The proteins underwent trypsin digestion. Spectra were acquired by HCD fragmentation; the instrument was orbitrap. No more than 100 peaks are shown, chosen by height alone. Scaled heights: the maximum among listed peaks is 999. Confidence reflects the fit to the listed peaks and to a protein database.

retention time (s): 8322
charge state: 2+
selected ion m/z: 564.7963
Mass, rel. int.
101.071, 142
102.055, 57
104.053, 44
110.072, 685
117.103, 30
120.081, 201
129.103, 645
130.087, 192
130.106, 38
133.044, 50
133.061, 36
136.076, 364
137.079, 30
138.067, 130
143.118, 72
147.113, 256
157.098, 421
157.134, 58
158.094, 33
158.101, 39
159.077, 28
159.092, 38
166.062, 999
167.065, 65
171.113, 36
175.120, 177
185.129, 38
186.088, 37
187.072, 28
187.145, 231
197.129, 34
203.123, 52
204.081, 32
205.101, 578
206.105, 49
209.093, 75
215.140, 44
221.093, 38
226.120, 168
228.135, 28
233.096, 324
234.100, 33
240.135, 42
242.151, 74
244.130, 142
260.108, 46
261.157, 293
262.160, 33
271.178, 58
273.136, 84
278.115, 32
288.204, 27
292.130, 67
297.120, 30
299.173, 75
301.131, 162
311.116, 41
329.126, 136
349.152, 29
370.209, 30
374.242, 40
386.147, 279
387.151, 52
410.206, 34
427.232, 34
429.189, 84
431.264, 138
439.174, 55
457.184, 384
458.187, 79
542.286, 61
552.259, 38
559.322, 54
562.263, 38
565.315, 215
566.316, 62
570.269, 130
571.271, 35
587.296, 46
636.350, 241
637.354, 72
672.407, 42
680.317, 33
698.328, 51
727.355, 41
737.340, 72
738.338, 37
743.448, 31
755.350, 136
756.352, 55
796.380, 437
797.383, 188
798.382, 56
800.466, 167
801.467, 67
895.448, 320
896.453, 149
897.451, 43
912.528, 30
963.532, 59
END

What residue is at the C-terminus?
Residue: lysine (K).

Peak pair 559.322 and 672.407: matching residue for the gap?
Measured gap 113.085 versus residue mass 113.084: a match to leucine or isoleucine (L/I).

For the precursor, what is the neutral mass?
1127.578 Da, found by subtracting 1.00728 from the m/z and multiplying the difference by 2.

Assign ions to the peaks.
101.071: Imm-Q, 110.072: Imm-H, 129.103: y_1-H2O, 130.087: y_1-NH3, 130.106: y_1-H2O isotope, 136.076: Imm-Y, 137.079: Imm-Y isotope, 138.067: a_1, 143.118: internal GL-CO, 147.113: y_1, 157.134: internal AL-CO, 158.094: internal QG-CO, 166.062: b_1, 167.065: b_1 isotope, 171.113: internal GL, 185.129: internal AL, 186.088: internal QG, 221.093: internal YG, 228.135: internal LN, 242.151: internal LQ, 244.130: y_2-NH3, 261.157: y_2, 262.160: y_2 isotope, 292.130: internal YGA, 299.173: internal LQG, 301.131: a_2, 311.116: b_2-H2O, 329.126: b_2, 370.209: internal GALQ, 374.242: y_3, 386.147: b_3, 387.151: b_3 isotope, 429.189: a_4, 431.264: y_4, 439.174: b_4-H2O, 457.184: b_4, 458.187: b_4 isotope, 552.259: b_5-H2O, 559.322: y_5, 570.269: b_5, 571.271: b_5 isotope, 672.407: y_6, 680.317: b_6-H2O, 698.328: b_6, 727.355: a_7, 737.340: b_7-H2O, 738.338: b_7-H2O isotope, 743.448: y_7, 755.350: b_7, 756.352: b_7 isotope, 800.466: y_8, 801.467: y_8 isotope, 963.532: y_9

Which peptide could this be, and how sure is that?
[+27.9949]-HYGALQGLNK
Assignment confidence: 0.90

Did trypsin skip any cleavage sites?
No.

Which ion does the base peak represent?
m/z 166.062 represents b_1, namely the first residue (H), charge 1+.

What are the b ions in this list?
b1, b2, b3, b4, b5, b6 and b7.

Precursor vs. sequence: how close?
The m/z calculates to 564.7935, so the error is +5.0 ppm.